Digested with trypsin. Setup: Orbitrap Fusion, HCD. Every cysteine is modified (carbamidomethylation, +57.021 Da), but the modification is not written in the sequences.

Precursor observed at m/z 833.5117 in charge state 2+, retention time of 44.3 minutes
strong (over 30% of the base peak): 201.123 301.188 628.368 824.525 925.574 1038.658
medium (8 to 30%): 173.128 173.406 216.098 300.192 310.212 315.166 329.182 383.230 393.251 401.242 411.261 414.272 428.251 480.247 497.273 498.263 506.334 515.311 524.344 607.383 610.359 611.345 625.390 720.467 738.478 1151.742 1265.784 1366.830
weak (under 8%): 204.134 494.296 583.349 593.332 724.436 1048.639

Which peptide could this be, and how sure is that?
SLVTNIITPLVTIPGK
P(correct): 99%

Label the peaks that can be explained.
173.128 is a2, 201.123 is b2, 204.134 is y2, 216.098 is TN internal, 300.192 is b3, 301.188 is y3, 310.212 is PLV internal, 315.166 is VTN internal, 329.182 is TNI internal, 383.230 is b4-H2O, 401.242 is b4, 411.261 is TPLV internal, 414.272 is y4, 428.251 is LVTN internal, 497.273 is b5-H2O, 524.344 is PLVTI internal, 610.359 is b6-H2O, 611.345 is b6-NH3, 628.368 is b6, 824.525 is y8, 925.574 is y9, 1038.658 is y10, 1151.742 is y11, 1265.784 is y12, 1366.830 is y13

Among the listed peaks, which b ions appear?
b2, b3, b4 and b6.

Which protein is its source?
Large-conductance mechanosensitive channel (mscL, A0A0D8FQX9), residues 33 to 48.